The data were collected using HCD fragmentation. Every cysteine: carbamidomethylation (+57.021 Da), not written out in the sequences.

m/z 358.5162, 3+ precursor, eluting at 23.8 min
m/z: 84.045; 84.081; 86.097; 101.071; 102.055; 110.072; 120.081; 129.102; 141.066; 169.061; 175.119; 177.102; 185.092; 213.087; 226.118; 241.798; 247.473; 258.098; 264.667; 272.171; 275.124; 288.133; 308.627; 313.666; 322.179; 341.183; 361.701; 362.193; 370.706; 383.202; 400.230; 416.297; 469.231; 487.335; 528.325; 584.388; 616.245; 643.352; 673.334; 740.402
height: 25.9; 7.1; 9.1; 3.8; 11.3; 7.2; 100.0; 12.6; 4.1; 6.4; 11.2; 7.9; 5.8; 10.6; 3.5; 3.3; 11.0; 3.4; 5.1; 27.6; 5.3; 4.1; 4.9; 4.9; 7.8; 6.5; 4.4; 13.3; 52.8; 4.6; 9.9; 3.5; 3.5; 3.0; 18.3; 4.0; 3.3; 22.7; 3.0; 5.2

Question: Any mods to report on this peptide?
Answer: No, none.

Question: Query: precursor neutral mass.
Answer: Result 1072.527 Da; calc: (m/z − 1.00728) × 3.

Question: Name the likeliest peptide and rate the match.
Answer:
1. EGFPDKQPR (99%)

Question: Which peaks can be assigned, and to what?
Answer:
mz,ion
120.081,immonium F
370.706,y6²⁺
272.171,y2
84.045,immonium E-H2O
643.352,y5
528.325,y4
362.193,y6-NH3²⁺
102.055,a1
175.119,y1
247.473,y6³⁺
213.087,internal PD
400.230,y3
322.179,y5²⁺
84.081,immonium K-NH3
341.183,internal PDK
169.061,b2-H2O
185.092,internal PD-CO
740.402,y6
264.667,y4²⁺
313.666,y5-NH3²⁺
383.202,y3-NH3
361.701,y6-H2O²⁺
101.071,immonium Q
226.118,internal QP